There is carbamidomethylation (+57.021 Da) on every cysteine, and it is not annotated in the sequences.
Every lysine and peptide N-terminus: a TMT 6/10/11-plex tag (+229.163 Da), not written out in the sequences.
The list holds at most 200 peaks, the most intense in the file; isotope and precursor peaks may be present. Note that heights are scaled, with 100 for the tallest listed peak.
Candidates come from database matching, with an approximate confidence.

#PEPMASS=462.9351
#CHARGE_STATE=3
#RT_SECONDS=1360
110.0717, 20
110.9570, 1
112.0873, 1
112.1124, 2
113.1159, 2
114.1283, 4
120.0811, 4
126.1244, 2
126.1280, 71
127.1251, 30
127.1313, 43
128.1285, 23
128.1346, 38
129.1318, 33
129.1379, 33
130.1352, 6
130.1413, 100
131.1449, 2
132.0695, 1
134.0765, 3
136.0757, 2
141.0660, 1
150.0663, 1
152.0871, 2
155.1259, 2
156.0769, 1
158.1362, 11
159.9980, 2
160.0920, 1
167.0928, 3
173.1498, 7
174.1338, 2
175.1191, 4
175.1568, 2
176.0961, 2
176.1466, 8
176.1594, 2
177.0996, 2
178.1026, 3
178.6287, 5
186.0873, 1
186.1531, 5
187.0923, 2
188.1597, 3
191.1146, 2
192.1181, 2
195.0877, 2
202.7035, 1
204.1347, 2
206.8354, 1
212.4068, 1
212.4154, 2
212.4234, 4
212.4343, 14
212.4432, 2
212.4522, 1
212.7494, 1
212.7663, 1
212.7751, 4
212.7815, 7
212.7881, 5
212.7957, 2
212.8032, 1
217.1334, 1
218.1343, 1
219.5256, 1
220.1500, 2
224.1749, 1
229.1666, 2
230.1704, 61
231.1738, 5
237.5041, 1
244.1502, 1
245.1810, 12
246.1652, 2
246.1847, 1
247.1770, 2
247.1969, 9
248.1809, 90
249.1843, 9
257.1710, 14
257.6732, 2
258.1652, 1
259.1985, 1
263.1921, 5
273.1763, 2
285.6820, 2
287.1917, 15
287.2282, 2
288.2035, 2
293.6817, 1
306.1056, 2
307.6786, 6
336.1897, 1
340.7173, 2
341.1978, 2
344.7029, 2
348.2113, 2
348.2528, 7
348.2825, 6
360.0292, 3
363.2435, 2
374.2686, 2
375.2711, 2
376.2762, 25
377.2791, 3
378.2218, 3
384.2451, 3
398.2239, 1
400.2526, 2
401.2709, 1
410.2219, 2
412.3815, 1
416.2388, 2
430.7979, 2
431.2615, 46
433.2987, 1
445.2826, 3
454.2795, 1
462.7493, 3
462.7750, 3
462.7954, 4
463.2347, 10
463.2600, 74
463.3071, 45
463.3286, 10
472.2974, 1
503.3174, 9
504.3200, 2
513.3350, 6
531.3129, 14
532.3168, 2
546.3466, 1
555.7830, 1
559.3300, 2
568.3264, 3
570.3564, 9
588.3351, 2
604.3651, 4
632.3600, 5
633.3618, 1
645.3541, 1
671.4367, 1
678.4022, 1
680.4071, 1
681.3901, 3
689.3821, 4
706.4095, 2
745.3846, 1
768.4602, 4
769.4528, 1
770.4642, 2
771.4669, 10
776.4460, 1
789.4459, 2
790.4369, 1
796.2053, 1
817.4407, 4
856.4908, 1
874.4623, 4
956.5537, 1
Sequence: GPFTGQGHK
Probability: 99%
Competing matches: none close
Chemical formula: C57[13C]8H101N15[15N]2O16
Calculated mass: 1385.7821 Da
Precursor mass error: +1.0 ppm
Bonds covered: 8 of 8
From protein: Photosystem I P700 chlorophyll a apoprotein A1 (psaA, Q31LJ0)
Protein positions: 342-350
Annotated peaks: 110.0717 is imm. H, 120.0811 is imm. F, 126.1244 is reporter, 126.1280 is reporter, 127.1251 is reporter, 127.1313 is reporter, 128.1285 is reporter, 128.1346 is reporter, 129.1318 is reporter, 129.1379 is reporter, 130.1352 is reporter, 130.1413 is reporter, 131.1449 is reporter, 230.1704 is intact tag, 231.1738 is intact tag M+1, 257.1710 is y2²⁺, 257.6732 is y2²⁺ M+1, 259.1985 is a1, 285.6820 is y3²⁺, 287.1917 is b1, 341.1978 is y4-NH3²⁺, 376.2762 is y1, 377.2791 is y1 M+1, 378.2218 is y5²⁺, 384.2451 is b2, 503.3174 is a3, 504.3200 is a3 M+1, 513.3350 is y2, 531.3129 is b3, 532.3168 is b3 M+1, 570.3564 is y3, 604.3651 is a4, 632.3600 is b4, 633.3618 is b4 M+1, 680.4071 is y4-H2O, 681.3901 is y4-NH3, 689.3821 is b5, 789.4459 is a6, 817.4407 is b6, 856.4908 is y6, 874.4623 is b7

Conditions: This one is from Synechococcus elongatus PCC 7942 = FACHB-805. Conditions of this sample: strain: PCC 7942; method: TMT labelling, nanoLC-MS/MS Q Exactive HF-X, HCD DDA; mixed conditions: uninduced, 2 h induced, 4 h induced degron system (3 replicates each). Proteolysis: trypsin.